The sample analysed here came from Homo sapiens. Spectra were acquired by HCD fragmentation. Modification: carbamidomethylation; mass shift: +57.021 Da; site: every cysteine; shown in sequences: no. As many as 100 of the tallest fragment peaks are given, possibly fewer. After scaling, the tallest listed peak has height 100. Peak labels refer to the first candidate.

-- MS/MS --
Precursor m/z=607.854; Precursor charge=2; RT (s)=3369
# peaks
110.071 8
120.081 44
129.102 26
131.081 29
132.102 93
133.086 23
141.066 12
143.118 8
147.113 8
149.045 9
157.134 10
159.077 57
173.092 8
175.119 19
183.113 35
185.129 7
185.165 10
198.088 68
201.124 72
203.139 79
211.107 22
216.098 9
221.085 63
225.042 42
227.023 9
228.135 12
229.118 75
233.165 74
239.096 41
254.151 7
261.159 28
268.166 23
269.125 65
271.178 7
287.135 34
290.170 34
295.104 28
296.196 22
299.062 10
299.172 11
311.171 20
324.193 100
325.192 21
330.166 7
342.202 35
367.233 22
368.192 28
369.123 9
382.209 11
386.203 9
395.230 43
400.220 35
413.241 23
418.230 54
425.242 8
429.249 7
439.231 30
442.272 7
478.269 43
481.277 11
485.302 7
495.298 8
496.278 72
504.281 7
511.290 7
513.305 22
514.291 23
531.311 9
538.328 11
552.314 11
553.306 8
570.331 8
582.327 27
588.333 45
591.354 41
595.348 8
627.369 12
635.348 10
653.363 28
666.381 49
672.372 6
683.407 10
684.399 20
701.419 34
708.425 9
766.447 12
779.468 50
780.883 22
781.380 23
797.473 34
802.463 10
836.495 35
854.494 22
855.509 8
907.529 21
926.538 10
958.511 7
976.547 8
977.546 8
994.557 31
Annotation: internal AS-CO at 131.081 | y1 at 132.102 | internal AS-H2O at 141.066 | internal AS at 159.077 | internal AT at 173.092 | y2-H2O at 185.129 | internal GAS-H2O at 198.088 | a2 at 201.124 | y2 at 203.139 | b2-H2O at 211.107 | internal GAS at 216.098 | internal GLG at 228.135 | b2 at 229.118 | internal GASA at 287.135 | y3 at 290.170 | internal GLGA at 299.172 | b3-H2O at 324.193 | b3 at 342.202 | b4-H2O at 395.230 | y5-H2O at 400.220 | b4 at 413.241 | y5 at 418.230 | b5-H2O at 496.278 | y6-H2O at 513.305 | b5 at 514.291 | y6 at 531.311 | y7-H2O at 570.331 | y7 at 588.333 | b6 at 627.369 | b7-H2O at 666.381 | y8-H2O at 683.407 | b7 at 684.399 | y8 at 701.419 | b8-H2O at 779.468 | b8 at 797.473 | y9 at 802.463 | b9-H2O at 836.495 | b9 at 854.494 | b10-H2O at 907.529 | b11-H2O at 994.557
Best candidate: EVLATLGLGASAL - confident, 99%
Bond coverage: 11 of 12; Protein match: Organic anion transporter 7 (SLC22A9, Q8IVM8); Location: 436-448; Neutral mass: 1213.693 Da